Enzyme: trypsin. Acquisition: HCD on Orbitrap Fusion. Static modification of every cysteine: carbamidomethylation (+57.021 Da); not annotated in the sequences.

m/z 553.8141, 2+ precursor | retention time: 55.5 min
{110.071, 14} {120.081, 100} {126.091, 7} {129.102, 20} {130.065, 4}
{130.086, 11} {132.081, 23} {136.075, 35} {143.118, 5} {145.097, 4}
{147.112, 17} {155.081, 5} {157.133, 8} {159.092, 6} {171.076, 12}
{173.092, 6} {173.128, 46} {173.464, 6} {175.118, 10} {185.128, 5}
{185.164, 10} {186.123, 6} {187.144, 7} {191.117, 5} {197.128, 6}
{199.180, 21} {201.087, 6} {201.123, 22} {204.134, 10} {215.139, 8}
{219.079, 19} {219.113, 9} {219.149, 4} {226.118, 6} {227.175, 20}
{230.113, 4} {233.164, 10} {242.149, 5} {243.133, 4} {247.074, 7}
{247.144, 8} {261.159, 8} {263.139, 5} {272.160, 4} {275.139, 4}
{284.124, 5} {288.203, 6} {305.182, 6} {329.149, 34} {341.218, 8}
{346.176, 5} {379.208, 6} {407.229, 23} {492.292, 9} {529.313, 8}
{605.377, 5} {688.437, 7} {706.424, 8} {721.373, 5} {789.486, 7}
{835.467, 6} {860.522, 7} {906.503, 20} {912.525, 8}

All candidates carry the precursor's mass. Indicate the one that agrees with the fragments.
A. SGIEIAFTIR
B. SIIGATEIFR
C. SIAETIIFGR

Answer: C (SIAETIIFGR). The number of matched b and y ions is 2 for A, 3 for B and 9 for C.

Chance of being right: 0.99
Assigned peaks: y1 = 175.118, y3 = 379.208, y4 = 492.292, y5 = 605.377, y6 = 706.424, y7 = 835.467, y8 = 906.503, b2 = 201.123, b3 = 272.160, a2 = 173.128, Imm-F = 120.081